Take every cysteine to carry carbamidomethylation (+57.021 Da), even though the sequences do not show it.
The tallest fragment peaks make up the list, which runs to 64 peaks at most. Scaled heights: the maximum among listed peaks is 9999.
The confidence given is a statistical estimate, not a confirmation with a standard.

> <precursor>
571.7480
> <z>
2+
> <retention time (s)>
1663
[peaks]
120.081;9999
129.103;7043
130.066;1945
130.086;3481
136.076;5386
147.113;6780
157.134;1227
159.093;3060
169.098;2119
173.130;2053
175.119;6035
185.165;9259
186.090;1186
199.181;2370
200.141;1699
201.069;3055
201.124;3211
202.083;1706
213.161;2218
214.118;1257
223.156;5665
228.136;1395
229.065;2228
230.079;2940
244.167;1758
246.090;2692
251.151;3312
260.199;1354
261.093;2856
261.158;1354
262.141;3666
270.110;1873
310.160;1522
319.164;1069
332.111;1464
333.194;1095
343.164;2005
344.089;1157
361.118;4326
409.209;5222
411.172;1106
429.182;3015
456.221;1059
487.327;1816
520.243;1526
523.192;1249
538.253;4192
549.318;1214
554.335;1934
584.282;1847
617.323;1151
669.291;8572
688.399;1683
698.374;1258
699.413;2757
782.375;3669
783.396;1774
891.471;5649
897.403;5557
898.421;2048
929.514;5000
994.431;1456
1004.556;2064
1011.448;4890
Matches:
#1 MNDIMEFDK - 0.99
Elemental formula: C48H75N11O17S2
Calculated mass: 1141.4784 Da
Precursor error: +2.7 ppm
Bonds covered: 8 of 8
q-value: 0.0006
Measured neutral mass: 1141.481 Da
Termini: one end was not made by the enzyme
Identified fragments: [(120.081, "imm F"), (129.103, "y1-18"), (130.086, "y1-17"), (147.113, "y1"), (229.065, "b2-17"), (246.090, "b2"), (262.141, "y2"), (343.164, "NDI internal"), (344.089, "b3-17"), (361.118, "b3"), (409.209, "y3"), (520.243, "y4-18"), (538.253, "y4"), (669.291, "y5"), (782.375, "y6"), (897.403, "y7"), (1011.448, "y8")]

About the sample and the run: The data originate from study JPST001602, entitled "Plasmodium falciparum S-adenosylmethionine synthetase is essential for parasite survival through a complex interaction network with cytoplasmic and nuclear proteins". Protein digestion was performed with trypsin. Fragmented by HCD.